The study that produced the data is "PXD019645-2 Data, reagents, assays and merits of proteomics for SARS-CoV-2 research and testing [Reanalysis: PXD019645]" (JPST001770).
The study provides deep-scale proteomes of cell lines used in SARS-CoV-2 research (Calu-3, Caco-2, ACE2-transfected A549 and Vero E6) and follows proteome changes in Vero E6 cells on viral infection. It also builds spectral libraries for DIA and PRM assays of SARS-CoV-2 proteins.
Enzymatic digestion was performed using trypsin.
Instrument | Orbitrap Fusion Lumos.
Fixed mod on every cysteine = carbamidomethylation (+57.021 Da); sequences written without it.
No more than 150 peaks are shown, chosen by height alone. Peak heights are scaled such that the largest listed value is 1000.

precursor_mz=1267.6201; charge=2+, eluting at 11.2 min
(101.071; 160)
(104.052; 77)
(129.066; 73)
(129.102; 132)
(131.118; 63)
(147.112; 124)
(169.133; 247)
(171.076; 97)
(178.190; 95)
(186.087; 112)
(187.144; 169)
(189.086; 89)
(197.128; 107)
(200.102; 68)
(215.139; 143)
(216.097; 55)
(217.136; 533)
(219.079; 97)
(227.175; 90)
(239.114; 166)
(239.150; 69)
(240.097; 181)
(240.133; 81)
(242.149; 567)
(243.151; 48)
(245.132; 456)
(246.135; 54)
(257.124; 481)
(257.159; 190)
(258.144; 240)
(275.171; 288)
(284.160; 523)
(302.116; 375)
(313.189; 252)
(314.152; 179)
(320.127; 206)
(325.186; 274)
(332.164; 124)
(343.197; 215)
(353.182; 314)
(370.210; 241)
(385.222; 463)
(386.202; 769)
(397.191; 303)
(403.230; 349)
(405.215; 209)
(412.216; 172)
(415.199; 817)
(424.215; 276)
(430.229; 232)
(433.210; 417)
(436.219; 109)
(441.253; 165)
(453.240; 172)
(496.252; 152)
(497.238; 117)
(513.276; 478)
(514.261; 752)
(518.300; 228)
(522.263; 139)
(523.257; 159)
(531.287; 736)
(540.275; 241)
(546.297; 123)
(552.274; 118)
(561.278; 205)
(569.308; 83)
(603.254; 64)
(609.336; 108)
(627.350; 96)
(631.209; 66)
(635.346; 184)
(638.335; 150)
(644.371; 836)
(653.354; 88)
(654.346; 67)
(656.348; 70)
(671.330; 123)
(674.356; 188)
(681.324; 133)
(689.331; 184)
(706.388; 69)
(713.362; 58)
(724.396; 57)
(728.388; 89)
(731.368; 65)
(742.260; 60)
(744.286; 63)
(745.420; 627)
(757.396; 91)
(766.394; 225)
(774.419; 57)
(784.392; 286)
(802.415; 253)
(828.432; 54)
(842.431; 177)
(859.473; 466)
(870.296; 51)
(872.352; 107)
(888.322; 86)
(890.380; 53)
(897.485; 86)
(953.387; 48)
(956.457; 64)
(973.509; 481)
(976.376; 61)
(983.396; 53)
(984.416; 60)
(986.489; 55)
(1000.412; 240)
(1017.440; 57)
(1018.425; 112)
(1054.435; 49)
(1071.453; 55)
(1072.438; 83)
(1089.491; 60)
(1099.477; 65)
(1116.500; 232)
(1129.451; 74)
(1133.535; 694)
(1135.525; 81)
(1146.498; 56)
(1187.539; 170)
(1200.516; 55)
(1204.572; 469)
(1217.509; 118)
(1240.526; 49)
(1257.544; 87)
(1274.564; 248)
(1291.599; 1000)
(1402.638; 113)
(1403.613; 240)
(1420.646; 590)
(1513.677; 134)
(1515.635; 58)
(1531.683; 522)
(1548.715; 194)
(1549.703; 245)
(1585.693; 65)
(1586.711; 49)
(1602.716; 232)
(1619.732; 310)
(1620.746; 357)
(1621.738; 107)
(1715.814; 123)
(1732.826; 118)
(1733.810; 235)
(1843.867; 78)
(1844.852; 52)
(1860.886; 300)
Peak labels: 147.11 (y1); 275.17 (y2); 403.23 (y3); 531.29 (y4); 644.37 (y5); 745.42 (y6); 973.51 (y8); 1133.54 (y9); 1204.57 (y10); 1291.60 (y11); 1420.65 (y12); 1548.72 (y13); 1619.73 (y14); 1732.83 (y15); 1860.89 (y17); 245.13 (b2); 332.16 (b3); 433.21 (b4); 546.30 (b5); 674.36 (b6); 731.37 (b7); 802.42 (b8); 129.10 (y1-H2O); 257.16 (y2-H2O); 258.14 (y2-NH3); 385.22 (y3-H2O); 386.20 (y3-NH3); 513.28 (y4-H2O); 514.26 (y4-NH3); 627.35 (y5-NH3); 728.39 (y6-NH3); 842.43 (y7-NH3); 1116.50 (y9-NH3); 1187.54 (y10-NH3); 1274.56 (y11-NH3); 1402.64 (y12-H2O); 1403.61 (y12-NH3); 1531.68 (y13-NH3); 1602.72 (y14-NH3); 1715.81 (y15-NH3); 1843.87 (y17-NH3); 314.15 (b3-H2O); 415.20 (b4-H2O); 656.35 (b6-H2O); 713.36 (b7-H2O); 784.39 (b8-H2O); 897.49 (b9-H2O); 217.14 (a2); 405.22 (a4); 518.30 (a5); 774.42 (a8); 129.07 (int. GA); 171.08 (int. ST-H2O); 186.09 (int. QG); 187.14 (int. TL-CO); 189.09 (int. ST); 197.13 (int. TL-H2O); 200.10 (int. AQ); 215.14 (int. TL); 216.10 (int. NT); 219.08 (int. MS); 242.15 (int. LQ); 257.12 (int. QQ); 302.12 (int. MST-H2O); 313.19 (int. LAQ); 320.13 (int. MST); 325.19 (int. TLQ-H2O); 343.20 (int. TLQ); 370.21 (int. LQQ); 430.23 (int. STLQ); 101.07 (Q immonium); 104.05 (M immonium); 243.15 (int. LQ M+1); 246.14 (b2 M+1); 1620.75 (y14 M+1); 1621.74 (y14 M+2)
Proposed peptide: IMSTLQGALAQESACNNTLQQQK
P(correct): 0.99
PTMs: only the fixed ones | Calculated mass: 2533.2265 Da | Precursor mass error: -0.3 ppm | Share of listed intensity explained: 70% | Bond coverage: 20 of 22 | Order not fixed by the main ion series: I1-M2